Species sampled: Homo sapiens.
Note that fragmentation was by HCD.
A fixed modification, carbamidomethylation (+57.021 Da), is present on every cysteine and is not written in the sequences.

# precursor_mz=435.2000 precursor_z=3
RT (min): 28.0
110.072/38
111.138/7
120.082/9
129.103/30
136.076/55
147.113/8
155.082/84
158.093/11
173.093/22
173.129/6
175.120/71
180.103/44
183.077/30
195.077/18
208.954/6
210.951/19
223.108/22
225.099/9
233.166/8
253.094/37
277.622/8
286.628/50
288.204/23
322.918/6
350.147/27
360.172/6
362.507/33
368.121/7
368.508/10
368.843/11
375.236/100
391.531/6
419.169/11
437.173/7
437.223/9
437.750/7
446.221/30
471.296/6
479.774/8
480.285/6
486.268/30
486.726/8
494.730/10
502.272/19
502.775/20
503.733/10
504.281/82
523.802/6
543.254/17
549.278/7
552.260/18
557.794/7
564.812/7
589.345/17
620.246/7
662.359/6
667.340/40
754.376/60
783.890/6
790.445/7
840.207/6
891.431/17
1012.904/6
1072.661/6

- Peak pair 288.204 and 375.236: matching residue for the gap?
  The residue matching the gap of 87.032 is serine (S), residue mass 87.032.

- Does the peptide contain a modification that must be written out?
  No, none to report.

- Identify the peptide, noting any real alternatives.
  EAPDHSYESLR (confidence 0.90)

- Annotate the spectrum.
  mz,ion
375.236,y_3
504.281,y_4
175.120,y_1
754.376,y_6
136.076,Imm-Y
667.340,y_5
110.072,Imm-H
253.094,internal DH
183.077,b_2-H2O
486.268,y_4-H2O
446.221,y_7^2+
350.147,internal PDH
288.204,y_2
173.093,a_2
552.260,y_9^2+
543.254,y_9-H2O^2+
891.431,y_7
368.843,y_9^3+ isotope
158.093,y_1-NH3
503.733,y_8^2+
368.508,y_9^3+
494.730,y_8-H2O^2+
225.099,internal HS